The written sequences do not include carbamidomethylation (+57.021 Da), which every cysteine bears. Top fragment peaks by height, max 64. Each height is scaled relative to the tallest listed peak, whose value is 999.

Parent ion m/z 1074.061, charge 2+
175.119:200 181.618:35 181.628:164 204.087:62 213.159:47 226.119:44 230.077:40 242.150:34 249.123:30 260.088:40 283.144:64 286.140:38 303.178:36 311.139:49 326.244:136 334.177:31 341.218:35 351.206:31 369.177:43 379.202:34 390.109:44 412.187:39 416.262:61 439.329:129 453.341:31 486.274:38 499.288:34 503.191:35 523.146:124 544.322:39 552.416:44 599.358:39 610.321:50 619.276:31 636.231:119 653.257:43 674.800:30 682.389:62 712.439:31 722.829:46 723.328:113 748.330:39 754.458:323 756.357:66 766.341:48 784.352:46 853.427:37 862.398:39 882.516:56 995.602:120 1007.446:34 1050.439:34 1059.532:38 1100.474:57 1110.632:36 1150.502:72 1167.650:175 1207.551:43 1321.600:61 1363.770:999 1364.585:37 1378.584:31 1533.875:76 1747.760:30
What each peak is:
- 175.119: y1
- 226.119: int QP
- 242.150: int LQ
- 249.123: int FT
- 260.088: int SDG
- 283.144: a2
- 286.140: int DGL
- 303.178: y2
- 311.139: b2
- 369.177: int PVGD
- 412.187: b3
- 416.262: y3
- 544.322: y4
- 610.321: int PVGDLQ
- 653.257: b6-H2O
- 682.389: y12 2+
- 754.458: y6
- 756.357: a7
- 766.341: b7-H2O
- 784.352: b7
- 882.516: y7
- 995.602: y8
- 1110.632: y9
- 1167.650: y10
- 1363.770: y12
- 1533.875: y14
Hits:
* YFTSDGLPVGDLQPLQIQR (confident)
Modified residues: none
Calculated monoisotopic mass: 2146.1059 Da
Explained intensity: 58%
Cleavages seen: 13 of 18
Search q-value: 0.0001
Protein's organism: Cricetulus griseus
Precursor neutral mass: 2146.107 Da
Stretches of unproven order: Y1-F2, S4-D5, G6-L7, P8-V9, P14-L15

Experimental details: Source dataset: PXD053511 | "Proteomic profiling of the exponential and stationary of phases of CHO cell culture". The sample analysed here came from Cricetulus griseus. Conditions of this sample: strain: CHO-K1GS (non-antibody producing); material: cell pellet; medium: CD FortiCHO with 4 mM L-glutamine; treatment: cycloheximide before harvest; dose: 100 µg/ml for 5 min; time: 96 h (exponential phase). enzyme=trypsin. Acquisition: HCD on Orbitrap Eclipse.